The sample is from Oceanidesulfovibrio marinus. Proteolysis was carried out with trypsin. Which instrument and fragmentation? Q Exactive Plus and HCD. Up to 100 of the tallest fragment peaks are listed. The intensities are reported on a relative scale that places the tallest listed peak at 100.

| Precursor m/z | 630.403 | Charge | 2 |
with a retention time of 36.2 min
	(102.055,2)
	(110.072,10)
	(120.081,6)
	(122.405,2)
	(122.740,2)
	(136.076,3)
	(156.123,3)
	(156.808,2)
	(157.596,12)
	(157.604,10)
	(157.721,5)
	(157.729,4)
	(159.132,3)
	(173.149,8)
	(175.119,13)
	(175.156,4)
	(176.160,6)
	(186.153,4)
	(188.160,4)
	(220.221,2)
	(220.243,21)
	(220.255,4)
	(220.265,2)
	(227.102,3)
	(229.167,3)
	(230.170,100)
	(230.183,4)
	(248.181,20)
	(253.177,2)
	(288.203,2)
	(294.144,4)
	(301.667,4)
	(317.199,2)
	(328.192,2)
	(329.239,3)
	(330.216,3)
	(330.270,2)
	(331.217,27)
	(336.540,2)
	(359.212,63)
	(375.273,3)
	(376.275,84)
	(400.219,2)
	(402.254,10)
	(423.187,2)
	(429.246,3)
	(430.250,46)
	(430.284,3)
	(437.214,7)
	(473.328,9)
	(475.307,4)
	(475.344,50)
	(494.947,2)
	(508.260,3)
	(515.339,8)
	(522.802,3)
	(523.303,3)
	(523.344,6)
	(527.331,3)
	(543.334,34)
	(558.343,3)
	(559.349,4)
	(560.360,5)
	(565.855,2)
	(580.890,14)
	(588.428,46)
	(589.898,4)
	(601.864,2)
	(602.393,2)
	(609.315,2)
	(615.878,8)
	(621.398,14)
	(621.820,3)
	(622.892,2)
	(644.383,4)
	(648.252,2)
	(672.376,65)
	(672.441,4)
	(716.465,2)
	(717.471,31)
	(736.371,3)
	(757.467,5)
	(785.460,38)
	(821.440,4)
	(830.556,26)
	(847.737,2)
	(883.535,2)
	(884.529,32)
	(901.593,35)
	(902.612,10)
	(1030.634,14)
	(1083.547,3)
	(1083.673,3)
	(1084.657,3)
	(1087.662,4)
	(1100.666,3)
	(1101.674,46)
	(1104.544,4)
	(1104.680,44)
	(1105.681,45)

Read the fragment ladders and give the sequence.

Converting the precursor at m/z 630.403 (2+) to neutral mass gives 1258.791 Da.

y ladder from the C-terminus, baseline water + proton = 19.018:
y1 376.275: +357.257 = K(+229.16)
y2 475.344: +99.069 = V
y3 588.428: +113.084 = L/I
y4 717.471: +129.043 = E
y5 830.556: +113.085 = L/I
y6 901.593: +71.037 = A
How far from the last y ion to MH+? 358.21 = E with the terminal +229.16

b ions, from the N-terminus, starting at a proton (1.007):
b1 359.212: +358.205 = E with the terminal +229.16
b2 430.250: +71.038 = A
b3 543.334: +113.084 = L/I
b4 672.376: +129.042 = E
b5 785.460: +113.084 = L/I
b6 884.529: +99.069 = V
The gap from the last b ion to the whole peptide (MH+, less water) is 357.26, which corresponds to K(+229.16)

The match is the peptide [TMT6plex]-EALEIVK[TMT6plex]. Its calculated mass is 1258.790 Da. The steps do not tell L from I, so the letters chosen there are not shown by the ladders.

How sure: 0.99
Fragment ions: E immonium = 102.06, whole tag = 230.17, a1 = 331.22, b1 = 359.21, y1 = 376.28, a2 = 402.25, b2 = 430.25, y2 = 475.34, a3 = 515.34, b3 = 543.33, y3 = 588.43, p-H2O^2+ = 621.40, a4 = 644.38, b4 = 672.38, y4 = 717.47, a5 = 757.47, b5 = 785.46, y5 = 830.56, b6 = 884.53, y6 = 901.59